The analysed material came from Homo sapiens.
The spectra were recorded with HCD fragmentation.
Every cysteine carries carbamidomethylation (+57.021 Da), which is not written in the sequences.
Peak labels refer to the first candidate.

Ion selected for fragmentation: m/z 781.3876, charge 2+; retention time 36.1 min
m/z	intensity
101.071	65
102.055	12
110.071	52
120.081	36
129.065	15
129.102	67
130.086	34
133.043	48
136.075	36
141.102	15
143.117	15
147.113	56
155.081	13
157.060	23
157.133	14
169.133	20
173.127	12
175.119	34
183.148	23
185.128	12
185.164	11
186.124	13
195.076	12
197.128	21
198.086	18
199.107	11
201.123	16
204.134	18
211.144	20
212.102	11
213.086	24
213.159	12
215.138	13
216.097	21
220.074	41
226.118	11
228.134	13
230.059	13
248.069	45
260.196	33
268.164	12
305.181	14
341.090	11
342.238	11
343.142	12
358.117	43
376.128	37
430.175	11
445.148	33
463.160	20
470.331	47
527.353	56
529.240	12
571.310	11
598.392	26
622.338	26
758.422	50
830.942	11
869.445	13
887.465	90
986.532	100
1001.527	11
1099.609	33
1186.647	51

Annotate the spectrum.
- 147.113: y_1 +K
- 260.196: y_2 +L
- 470.331: y_4 +PL
- 527.353: y_5 +G
- 598.392: y_6 +A
- 758.422: y_7 +C
- 887.465: y_8 +E
- 986.532: y_9 +V
- 1099.609: y_10 +L
- 1186.647: y_11 +S
- 248.069: b_2 +CS
- 376.128: b_3 +Q
- 463.160: b_4 +S
- 129.102: y_1-H2O
- 130.086: y_1-NH3
- 230.059: b_2-H2O
- 358.117: b_3-H2O
- 445.148: b_4-H2O
- 133.043: a_1
- 220.074: a_2
- 129.065: internal-AG
- 155.081: internal-GP
- 173.127: internal-SL-CO
- 183.148: internal-PL-CO
- 185.164: internal-LV-CO
- 198.086: internal-SQ-H2O
- 201.123: internal-SL
- 211.144: internal-PL
- 213.159: internal-LV
- 216.097: internal-SQ
- 226.118: internal-AGP
- 268.164: internal-GPL
- 101.071: imm Q
- 102.055: imm E

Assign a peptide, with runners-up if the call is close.
CSQSLVECAGPLLK, probability 0.99

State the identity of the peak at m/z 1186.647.
It is y_11 at m/z 1186.647: the last 11 residues (SLVECAGPLLK), charge 1+.

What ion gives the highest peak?
Peak at m/z 986.532, assigned y_9: the last 9 residues (VECAGPLLK), charge 1+.

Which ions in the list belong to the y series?
y1, y2, y4, y5, y6, y7, y8, y9, y10 and y11.

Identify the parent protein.
TELO2-interacting protein 1 homolog (TTI1, O43156), residues 321 to 334.